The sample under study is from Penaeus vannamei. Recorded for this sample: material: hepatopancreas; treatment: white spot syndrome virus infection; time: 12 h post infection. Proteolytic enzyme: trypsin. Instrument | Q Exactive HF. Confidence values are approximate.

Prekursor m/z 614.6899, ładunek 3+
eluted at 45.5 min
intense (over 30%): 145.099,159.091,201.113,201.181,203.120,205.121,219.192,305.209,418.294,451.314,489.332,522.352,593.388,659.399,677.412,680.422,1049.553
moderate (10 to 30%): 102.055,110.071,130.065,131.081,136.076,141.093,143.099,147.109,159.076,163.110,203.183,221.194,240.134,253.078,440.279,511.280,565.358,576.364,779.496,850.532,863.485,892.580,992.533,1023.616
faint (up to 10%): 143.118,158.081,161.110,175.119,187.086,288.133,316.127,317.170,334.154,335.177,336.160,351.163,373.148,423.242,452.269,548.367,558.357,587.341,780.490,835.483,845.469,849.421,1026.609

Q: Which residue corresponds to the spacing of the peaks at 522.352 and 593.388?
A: The peaks are 71.036 apart, matching alanine (A) with residue mass 71.037.

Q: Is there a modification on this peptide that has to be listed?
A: Affirmative: an iTRAQ 8-plex tag on the N-terminus and an iTRAQ 8-plex tag on K12.

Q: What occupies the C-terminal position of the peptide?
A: Lysine (K)

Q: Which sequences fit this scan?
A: (+304.21)-LASTWEGISAAK(+304.21)
Probability correct: 99%

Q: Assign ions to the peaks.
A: 102.06 E immonium | 131.08 internal AS-CO | 159.08 internal AS | 159.09 W immonium | 288.13 internal TW | 305.21 tag ion | 316.13 internal WE | 373.15 internal WEG | 418.29 b1 | 451.31 y1 | 489.33 b2 | 522.35 y2 | 548.37 a3 | 558.36 b3-H2O | 576.36 b3 | 593.39 y3 | 659.40 b4-H2O | 677.41 b4 | 680.42 y4 | 845.47 b5-H2O | 850.53 y6 | 863.49 b5 | 992.53 b6 | 1049.55 b7

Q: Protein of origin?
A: Transaldolase (C7M84_011274, A0A3R7M947), residues 143 to 154.

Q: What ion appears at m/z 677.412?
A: Assignment for m/z 677.412: b4, i.e. the first 4 residues (LAST), charge 1+.